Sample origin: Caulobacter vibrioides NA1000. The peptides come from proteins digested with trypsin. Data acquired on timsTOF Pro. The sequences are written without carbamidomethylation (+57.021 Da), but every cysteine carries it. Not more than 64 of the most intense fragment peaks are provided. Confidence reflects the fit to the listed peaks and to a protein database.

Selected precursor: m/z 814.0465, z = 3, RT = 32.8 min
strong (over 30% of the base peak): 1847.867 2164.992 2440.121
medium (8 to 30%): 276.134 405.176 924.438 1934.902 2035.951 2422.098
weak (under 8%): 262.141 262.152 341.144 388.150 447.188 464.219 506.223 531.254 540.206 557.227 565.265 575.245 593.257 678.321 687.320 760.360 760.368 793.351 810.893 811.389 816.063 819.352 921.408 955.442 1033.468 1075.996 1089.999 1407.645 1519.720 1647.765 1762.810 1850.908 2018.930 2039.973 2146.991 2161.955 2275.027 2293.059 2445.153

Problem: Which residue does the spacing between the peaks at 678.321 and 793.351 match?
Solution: gap=115.030; residue=aspartate (D); residue mass=115.027

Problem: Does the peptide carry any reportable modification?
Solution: No, none to report.

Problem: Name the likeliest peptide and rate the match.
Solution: FQETSPEGRPYNIQDFGPDSR, 99%

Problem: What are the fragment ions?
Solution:
m/z 262.152: y2 +SR
m/z 531.254: y5 +GPD
m/z 678.321: y6 +F
m/z 793.351: y7 +D
m/z 921.408: y8 +Q
m/z 811.389: y14++
m/z 1847.867: y16 +PE
m/z 924.438: y16++
m/z 1934.902: y17 +S
m/z 2035.951: y18 +T
m/z 2164.992: y19 +E
m/z 2293.059: y20 +Q
m/z 276.134: b2 +FQ
m/z 405.176: b3 +E
m/z 506.223: b4 +T
m/z 593.257: b5 +S
m/z 819.352: b7 +PE
m/z 565.265: b10++ +GRP
m/z 1519.720: b13 +YNI
m/z 760.360: b13++
m/z 1647.765: b14 +Q
m/z 1762.810: b15 +D
m/z 955.442: b16++ +F
m/z 1089.999: b19++ +GPD
m/z 2018.930: y18-NH3
m/z 2146.991: y19-H2O
m/z 2275.027: y20-H2O
m/z 388.150: b3-NH3
m/z 575.245: b5-H2O
m/z 2161.955: b19-NH3
m/z 2440.121: parent